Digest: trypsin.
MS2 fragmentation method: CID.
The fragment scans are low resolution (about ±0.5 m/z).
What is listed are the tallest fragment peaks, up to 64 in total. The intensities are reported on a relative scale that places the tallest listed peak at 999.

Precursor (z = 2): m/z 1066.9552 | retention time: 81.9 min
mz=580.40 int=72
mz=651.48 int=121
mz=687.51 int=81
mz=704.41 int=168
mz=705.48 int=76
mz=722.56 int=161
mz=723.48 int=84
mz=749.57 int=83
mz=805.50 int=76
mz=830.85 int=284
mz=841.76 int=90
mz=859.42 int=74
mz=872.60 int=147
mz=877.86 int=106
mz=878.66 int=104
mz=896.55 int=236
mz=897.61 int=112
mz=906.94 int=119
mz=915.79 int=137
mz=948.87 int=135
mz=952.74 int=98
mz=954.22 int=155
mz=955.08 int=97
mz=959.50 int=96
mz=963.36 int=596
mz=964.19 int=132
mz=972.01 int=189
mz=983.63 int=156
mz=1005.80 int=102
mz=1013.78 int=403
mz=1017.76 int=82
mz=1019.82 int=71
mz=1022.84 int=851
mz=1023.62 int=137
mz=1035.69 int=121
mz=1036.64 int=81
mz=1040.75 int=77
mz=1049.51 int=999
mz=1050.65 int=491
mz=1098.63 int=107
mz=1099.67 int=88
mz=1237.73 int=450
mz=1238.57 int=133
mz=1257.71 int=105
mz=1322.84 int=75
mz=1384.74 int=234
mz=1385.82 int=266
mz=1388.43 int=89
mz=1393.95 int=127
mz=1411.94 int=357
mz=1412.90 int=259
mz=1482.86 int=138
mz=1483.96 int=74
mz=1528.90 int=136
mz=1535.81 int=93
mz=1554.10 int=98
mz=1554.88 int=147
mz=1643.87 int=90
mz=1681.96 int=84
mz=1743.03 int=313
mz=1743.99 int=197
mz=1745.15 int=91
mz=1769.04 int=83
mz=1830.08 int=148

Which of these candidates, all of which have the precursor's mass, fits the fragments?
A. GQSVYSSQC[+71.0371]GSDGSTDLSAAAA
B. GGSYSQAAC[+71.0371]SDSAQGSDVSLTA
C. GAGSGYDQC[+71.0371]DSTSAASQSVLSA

Option B, GGSYSQAAC[+71.0371]SDSAQGSDVSLTA. Matched b and y ions stand at 1 for A, 21 for B and 1 for C.

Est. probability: 90%
Assignments: [(580.40, "b6"), (651.48, "b7"), (722.56, "b8"), (723.48, "b8 iso1"), (749.57, "y8"), (896.55, "b9"), (897.61, "b9 iso1"), (983.63, "b10"), (1035.69, "y11"), (1036.64, "y11 iso1"), (1098.63, "b11"), (1099.67, "b11 iso1"), (1237.73, "y13"), (1238.57, "y13 iso1"), (1384.74, "b14"), (1411.94, "y14"), (1412.90, "y14 iso1"), (1482.86, "y15"), (1483.96, "y15 iso1"), (1528.90, "b16"), (1643.87, "b17"), (1681.96, "y17"), (1743.03, "b18"), (1743.99, "b18 iso1"), (1769.04, "y18"), (1830.08, "b19")]